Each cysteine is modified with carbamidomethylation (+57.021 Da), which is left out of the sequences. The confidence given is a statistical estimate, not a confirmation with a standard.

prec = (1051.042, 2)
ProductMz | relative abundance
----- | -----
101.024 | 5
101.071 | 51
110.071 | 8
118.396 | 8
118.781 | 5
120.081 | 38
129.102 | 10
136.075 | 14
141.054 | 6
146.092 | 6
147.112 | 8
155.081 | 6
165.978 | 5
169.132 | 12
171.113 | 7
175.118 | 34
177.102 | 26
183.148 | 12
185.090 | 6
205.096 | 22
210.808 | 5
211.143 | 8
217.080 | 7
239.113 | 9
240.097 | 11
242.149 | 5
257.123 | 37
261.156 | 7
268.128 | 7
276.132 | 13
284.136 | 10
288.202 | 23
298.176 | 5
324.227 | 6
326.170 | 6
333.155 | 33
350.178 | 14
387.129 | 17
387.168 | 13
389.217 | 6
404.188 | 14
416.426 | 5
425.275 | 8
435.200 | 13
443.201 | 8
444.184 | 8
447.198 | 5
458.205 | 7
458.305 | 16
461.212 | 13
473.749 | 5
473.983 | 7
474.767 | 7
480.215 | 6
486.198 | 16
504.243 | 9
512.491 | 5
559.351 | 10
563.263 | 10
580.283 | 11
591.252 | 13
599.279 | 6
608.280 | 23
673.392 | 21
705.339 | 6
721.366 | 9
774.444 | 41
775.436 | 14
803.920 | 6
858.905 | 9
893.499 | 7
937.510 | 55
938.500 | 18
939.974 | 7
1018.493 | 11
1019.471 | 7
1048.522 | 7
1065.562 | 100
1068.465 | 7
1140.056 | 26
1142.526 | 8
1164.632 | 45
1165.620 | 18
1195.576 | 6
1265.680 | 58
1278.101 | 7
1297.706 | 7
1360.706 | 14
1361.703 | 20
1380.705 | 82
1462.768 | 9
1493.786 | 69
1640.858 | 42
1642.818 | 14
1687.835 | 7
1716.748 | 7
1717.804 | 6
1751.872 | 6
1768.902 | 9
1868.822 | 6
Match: GFQQFLDTVQYTNTGILR, 0.99
Molecular formula: C95H145N25O29
Calculated mass: 2100.0640 Da
Explained intensity: 64%
Precursor neutral mass: 2100.069 Da
Assignments: 101.071 = imm Q, 120.081 = imm F, 136.075 = imm Y, 171.113 = internal GI, 175.118 = y1, 177.102 = a2, 205.096 = b2, 217.080 = internal DT, 257.123 = internal QQ, 261.156 = internal FL, 276.132 = internal FQ, 288.202 = y2, 333.155 = b3, 389.217 = internal QFL, 404.188 = internal FQQ, 443.201 = b4-H2O, 444.184 = b4-NH3, 458.305 = y4, 461.212 = b4, 504.243 = internal QFLD, 559.351 = y5, 580.283 = a5, 591.252 = b5-NH3, 608.280 = b5, 673.392 = y6, 721.366 = b6, 774.444 = y7, 937.510 = y8, 1018.493 = b9-H2O, 1019.471 = b9-NH3, 1065.562 = y9, 1164.632 = y10, 1265.680 = y11, 1380.705 = y12, 1493.786 = y13, 1640.858 = y14, 1768.902 = y15

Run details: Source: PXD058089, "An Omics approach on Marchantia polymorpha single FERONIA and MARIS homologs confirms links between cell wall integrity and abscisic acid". Species sampled: Marchantia polymorpha. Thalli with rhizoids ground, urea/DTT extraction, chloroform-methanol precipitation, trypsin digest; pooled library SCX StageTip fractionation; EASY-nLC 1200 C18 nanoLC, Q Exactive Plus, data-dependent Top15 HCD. Conditions of this sample: run type: fraction series; material: thallus with rhizoids; pooled conditions: Tak-1, Tak-2, Mpfer-1, Mpmri-1; extract: strong cation exchange fractionation; fraction: SCX fraction 8. Proteins were proteolysed with trypsin. Spectra were recorded on Q Exactive Plus using HCD fragmentation.